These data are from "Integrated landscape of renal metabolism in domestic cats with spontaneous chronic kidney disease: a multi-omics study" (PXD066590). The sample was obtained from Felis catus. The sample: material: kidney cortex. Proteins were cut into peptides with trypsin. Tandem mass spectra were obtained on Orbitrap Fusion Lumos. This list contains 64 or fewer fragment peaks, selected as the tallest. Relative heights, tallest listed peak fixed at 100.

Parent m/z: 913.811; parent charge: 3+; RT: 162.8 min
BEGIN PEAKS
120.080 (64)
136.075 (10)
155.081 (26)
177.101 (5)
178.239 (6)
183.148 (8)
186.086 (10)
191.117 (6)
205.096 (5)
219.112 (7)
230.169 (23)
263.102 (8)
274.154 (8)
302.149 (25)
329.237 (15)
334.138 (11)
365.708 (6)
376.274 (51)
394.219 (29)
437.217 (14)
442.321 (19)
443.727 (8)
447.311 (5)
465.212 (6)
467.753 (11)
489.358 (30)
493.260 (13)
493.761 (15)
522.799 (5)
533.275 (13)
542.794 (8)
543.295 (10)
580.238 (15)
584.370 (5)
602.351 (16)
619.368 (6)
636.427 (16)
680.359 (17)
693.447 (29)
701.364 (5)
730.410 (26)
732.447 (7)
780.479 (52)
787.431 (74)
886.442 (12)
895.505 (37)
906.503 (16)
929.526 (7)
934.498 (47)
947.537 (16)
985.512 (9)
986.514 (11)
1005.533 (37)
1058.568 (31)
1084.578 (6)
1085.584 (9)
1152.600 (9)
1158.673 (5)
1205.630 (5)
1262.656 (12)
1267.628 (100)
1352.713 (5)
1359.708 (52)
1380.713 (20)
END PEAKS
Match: [+229.1629]-VLC[+57.0215]QGFAFDIPGFYDSGFLK[+229.1629]
Match confidence: 99%
Alternatives: none
Modified residues: a TMT 6/10/11-plex tag on the N-terminus, carbamidomethylation on C3 and a TMT 6/10/11-plex tag on K20 | Formula: C125[13C]8H193N25[15N]2O33S | Theoretical neutral mass: 2738.4184 Da | Share of listed intensity explained: 79% | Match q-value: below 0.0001 | Protein's organism: Felis catus | Measured neutral mass: 2738.411 Da | Stretches of unproven order: none
Ion assignments:
- 120.080: imm(F)
- 136.075: imm(Y)
- 155.081: internal PG
- 177.101: internal GF-CO
- 186.086: internal QG
- 191.117: internal FA-CO
- 205.096: internal GF
- 219.112: internal FA
- 230.169: whole tag
- 263.102: internal FD
- 302.149: internal PGF
- 329.237: b1
- 334.138: internal AFD
- 376.274: y1
- 442.321: b2
- 465.212: internal PGFY
- 489.358: y2
- 580.238: internal PGFYD
- 602.351: b3
- 636.427: y3
- 680.359: y10++
- 693.447: y4
- 730.410: b4
- 780.479: y5
- 787.431: b5
- 895.505: y6
- 906.503: a6
- 934.498: b6
- 1005.533: b7
- 1058.568: y7
- 1152.600: b8
- 1205.630: y8
- 1262.656: y9
- 1267.628: b9
- 1352.713: a10
- 1359.708: y10
- 1380.713: b10